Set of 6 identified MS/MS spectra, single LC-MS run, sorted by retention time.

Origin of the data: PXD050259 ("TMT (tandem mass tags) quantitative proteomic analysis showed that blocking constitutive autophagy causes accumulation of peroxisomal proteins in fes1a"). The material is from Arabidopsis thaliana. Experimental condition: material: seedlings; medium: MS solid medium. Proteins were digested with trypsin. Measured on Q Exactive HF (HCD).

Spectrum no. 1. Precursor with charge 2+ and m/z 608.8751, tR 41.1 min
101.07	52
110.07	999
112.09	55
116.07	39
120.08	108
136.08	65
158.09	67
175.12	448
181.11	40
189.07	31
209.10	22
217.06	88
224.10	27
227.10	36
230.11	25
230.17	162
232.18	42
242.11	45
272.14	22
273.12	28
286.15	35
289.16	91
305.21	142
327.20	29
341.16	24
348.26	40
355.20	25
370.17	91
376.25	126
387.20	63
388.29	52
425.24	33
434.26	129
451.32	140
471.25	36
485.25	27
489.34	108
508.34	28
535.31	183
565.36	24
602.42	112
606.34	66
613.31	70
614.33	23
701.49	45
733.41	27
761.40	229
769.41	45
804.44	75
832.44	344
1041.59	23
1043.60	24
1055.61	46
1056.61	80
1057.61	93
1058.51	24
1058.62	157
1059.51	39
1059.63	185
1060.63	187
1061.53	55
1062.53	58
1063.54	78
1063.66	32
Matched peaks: y1 175.12; y3 387.20; y5 614.33; b1 376.25; b2 489.34; b3 602.42; b4 701.49; y1-NH3 158.09; y2-H2O 272.14; y2-NH3 273.12; y3-NH3 370.17; a1 348.26; Q immonium 101.07; R-NH3 immonium 112.09; tag ion 305.21
Likeliest peptide: [+304.2071]-AIIVQPDR via the M+1 peak (confident, 98%)
Chemical formula: C48[13C]7H95N13[15N]2O15 | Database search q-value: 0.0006 | Residues whose order the peaks leave open: P6-D7

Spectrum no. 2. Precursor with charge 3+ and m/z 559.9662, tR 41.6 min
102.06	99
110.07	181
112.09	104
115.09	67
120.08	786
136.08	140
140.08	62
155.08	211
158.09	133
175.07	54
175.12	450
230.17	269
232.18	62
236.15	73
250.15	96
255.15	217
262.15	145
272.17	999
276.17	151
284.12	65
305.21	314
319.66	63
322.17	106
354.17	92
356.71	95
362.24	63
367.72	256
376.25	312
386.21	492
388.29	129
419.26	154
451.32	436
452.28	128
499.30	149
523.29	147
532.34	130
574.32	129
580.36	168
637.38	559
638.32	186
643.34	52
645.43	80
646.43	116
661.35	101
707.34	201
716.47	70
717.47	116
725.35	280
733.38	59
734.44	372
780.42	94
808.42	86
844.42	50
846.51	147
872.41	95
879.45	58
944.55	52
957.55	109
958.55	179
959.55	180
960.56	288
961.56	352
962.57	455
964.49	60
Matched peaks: y1 451.32; y2 580.36; y3 637.38; y4 734.44; y4++ 367.72; b1 376.25; b2 523.29; b3 638.32; b4 725.35; b5 872.41; b3-CH4SO 574.32; b4-CH4SO 661.35; b4-H2O 707.34; b5-CH4SO 808.42; b6-CH4SO 879.45; a5 844.42; internal-PGE 284.12; E immonium 102.06; F immonium 120.08; tag ion 305.21
Likeliest peptide: [+304.2071]-AM[+15.9949]DSFAPGEK[+304.2071] via the M+1 peak (confident, 99%)
Chemical formula: C61[13C]14H119N13[15N]4O23S | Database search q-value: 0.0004 | From protein: Acetyl-coenzyme A carboxylase carboxyl transferase subunit beta, chloroplastic (accD, P56765) | Residues whose order the peaks leave open: none

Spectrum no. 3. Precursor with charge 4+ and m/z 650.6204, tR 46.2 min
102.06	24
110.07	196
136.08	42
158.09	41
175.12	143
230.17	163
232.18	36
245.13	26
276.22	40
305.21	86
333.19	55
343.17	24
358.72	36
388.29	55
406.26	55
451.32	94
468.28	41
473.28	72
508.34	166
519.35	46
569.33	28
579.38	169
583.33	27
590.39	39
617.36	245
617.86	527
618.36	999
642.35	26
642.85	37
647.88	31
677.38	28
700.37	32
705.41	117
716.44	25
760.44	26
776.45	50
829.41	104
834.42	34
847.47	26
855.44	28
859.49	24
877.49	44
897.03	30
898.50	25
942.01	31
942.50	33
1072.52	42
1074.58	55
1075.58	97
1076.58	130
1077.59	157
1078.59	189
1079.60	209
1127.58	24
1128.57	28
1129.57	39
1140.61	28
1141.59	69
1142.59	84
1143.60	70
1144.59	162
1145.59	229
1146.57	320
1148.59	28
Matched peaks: y1 451.32; y2 508.34; y3 579.38; y4 716.44; y4++ 358.72; b1 406.26; b2 519.35; b3 590.39; b4 705.41; b5 776.45; b6 877.49; b11++ 898.50; b12++ 942.01; b15++ 1074.58; b6-H2O 859.49; E immonium 102.06; H immonium 110.07; tag ion 305.21
Likeliest peptide: [+304.2071]-TIADATIEK[+304.2071]DESHAGK[+304.2071] via the M+1 peak (confident, 99%)
Chemical formula: C94[13C]21H191N23[15N]6O37 | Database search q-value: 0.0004 | From protein: Protein XAP5 CIRCADIAN TIMEKEEPER (XCT, Q8H110) | Residues whose order the peaks leave open: I7-E11

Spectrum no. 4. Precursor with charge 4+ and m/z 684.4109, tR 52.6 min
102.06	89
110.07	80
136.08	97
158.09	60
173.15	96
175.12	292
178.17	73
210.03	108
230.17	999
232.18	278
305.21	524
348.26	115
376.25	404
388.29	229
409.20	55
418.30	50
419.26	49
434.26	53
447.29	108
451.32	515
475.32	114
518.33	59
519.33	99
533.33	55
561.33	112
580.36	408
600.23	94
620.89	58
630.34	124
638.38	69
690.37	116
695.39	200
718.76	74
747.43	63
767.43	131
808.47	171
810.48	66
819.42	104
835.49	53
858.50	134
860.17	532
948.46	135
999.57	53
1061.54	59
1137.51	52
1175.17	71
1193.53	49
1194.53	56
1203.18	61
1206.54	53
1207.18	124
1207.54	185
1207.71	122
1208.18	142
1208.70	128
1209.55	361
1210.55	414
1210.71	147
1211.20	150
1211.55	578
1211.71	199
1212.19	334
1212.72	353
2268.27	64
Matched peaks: y1 451.32; y2 580.36; y3 695.39; y4 808.47; y5++ 620.89; b1 376.25; b2 447.29; b3 561.33; b4 690.37; b5 819.42; b6 948.46; b7 1061.54; b8++ 747.43; b11+++ 718.76; a1 348.26; E immonium 102.06; tag ion 305.21
Likeliest peptide: [+304.2071]-AANEEELK[+304.2071]K[+304.2071]LDEK[+304.2071] via the M+1 peak (confident, 99%)
Chemical formula: C96[13C]28H209N21[15N]8O37 | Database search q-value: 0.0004 | From protein: 26S proteasome non-ATPase regulatory subunit 6 homolog (RPN7, Q93Y35) | Residues whose order the peaks leave open: none

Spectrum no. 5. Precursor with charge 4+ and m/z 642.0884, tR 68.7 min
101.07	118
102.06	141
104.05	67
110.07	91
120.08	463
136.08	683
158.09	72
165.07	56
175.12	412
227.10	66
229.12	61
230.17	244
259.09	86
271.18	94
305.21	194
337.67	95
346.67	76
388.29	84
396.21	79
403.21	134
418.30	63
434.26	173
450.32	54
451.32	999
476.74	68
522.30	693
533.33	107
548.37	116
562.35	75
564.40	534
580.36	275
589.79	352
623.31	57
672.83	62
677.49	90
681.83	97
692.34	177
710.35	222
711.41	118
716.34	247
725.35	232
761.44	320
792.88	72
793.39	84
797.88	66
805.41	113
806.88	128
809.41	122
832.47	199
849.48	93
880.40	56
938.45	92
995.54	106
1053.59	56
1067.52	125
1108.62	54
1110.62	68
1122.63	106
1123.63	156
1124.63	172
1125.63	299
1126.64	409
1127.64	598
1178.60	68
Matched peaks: y1 451.32; y2 564.40; y3 677.49; b4 805.41; b4++ 403.21; b5++ 476.74; b7++ 589.79; b9++ 681.83; b10++ 725.35; b11++ 806.88; b12++ 880.40; b9-H2O++ 672.83; b10-H2O++ 716.34; b11-H2O++ 797.88; Q immonium 101.07; E immonium 102.06; M immonium 104.05; F immonium 120.08; Y immonium 136.08; tag ion 305.21
Likeliest peptide: [+304.2071]-RNDDFPEPSSYM[+15.9949]QLLK[+304.2071] via the M+1 peak (confident, 98%)
Chemical formula: C101[13C]14H180N24[15N]4O35S | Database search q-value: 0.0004 | Residues whose order the peaks leave open: R1-D4, P6-E7, P8-S9

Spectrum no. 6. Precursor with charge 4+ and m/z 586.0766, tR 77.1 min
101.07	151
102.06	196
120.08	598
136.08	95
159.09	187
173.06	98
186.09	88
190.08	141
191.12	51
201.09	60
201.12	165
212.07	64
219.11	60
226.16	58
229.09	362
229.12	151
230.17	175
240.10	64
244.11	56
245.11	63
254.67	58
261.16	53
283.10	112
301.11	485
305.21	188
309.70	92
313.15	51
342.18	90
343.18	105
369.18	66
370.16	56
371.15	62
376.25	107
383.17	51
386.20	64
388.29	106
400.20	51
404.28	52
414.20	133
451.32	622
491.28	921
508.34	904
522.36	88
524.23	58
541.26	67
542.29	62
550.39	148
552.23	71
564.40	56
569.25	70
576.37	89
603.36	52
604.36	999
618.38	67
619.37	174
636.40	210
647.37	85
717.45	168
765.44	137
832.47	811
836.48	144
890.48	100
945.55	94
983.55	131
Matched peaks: y1 451.32; y1++ 226.16; y2 508.34; y2++ 254.67; y3 636.40; y4 765.44; y5 836.48; y6 983.55; b1 376.25; b2 491.28; b3 604.36; b4 717.45; b5 832.47; b6 945.55; y3-NH3 619.37; a3 576.37; internal-N[+0.9840]G 173.06; internal-GQ 186.09; internal-FA-CO 191.12; internal-AE 201.09; internal-DL-CO 201.12; internal-FA 219.11; internal-DL 229.12; internal-IF 261.16; internal-N[+0.9840]GQ 301.11; internal-IN[+0.9840]GQ 414.20; Q immonium 101.07; E immonium 102.06; F immonium 120.08; tag ion 305.21
Likeliest peptide: [+304.2071]-ADLLDIN[+0.9840]GQIFAEQGK[+304.2071] (fairly confident, 85%); or something unlisted (doubtful, 15%)
Chemical formula: C92[13C]14H171N21[15N]4O33 | Precursor error: -2.1 ppm | Residues whose order the peaks leave open: N7-I10